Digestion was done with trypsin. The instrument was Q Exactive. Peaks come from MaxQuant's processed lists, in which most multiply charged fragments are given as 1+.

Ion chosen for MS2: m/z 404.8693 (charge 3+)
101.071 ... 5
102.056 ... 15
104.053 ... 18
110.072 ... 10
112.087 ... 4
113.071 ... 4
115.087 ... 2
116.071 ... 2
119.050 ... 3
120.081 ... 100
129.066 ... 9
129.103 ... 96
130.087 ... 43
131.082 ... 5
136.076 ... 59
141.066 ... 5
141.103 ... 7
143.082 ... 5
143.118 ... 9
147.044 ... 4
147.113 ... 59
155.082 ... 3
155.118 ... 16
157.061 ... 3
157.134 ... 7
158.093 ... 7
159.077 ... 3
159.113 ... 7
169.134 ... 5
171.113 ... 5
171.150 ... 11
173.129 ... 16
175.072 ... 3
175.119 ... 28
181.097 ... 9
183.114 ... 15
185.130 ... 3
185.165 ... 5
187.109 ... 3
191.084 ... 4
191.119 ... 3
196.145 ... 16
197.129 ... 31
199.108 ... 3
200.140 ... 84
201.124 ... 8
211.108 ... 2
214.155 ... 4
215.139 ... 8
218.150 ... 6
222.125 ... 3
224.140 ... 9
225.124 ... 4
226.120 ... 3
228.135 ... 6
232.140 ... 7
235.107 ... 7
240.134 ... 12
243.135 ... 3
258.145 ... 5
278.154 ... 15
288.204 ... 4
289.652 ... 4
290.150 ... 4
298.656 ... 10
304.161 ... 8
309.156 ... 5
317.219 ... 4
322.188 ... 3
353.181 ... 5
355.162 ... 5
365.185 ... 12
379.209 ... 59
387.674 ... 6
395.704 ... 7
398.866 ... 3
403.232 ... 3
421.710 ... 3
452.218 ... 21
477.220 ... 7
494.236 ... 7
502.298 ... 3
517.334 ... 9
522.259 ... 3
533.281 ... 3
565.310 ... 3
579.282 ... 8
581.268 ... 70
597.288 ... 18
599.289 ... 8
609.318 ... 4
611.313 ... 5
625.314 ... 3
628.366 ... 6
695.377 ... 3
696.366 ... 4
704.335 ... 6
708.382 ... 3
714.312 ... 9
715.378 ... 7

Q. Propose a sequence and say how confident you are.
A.
  QLEKDFSSMK (prob. 99%)

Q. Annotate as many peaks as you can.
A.
147.113 y1
278.154 y2
365.185 y3
452.218 y4
599.289 y5
714.312 y6
421.710 y7++
129.103 y1-H2O
130.087 y1-NH3
477.220 y8-H2O++
224.140 b2-H2O
225.124 b2-NH3
353.181 b3-H2O
597.288 b5-NH3
298.656 b5-H2O++
101.071 a1
214.155 a2
398.866 parent-H2O+++
102.056 imm(E)
104.053 imm(M)
120.081 imm(F)

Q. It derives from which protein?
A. Large ribosomal subunit protein uL3 (RPL3, P39023), residues 145 to 154.

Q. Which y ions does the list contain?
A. y1, y2, y3, y4, y5, y6 and y7.

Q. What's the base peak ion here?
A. m/z 120.081 is due to imm(F), that is, the immonium ion of phenylalanine.

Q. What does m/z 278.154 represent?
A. What appears at m/z 278.154 is y2, namely the last 2 residues (MK), charge 1+.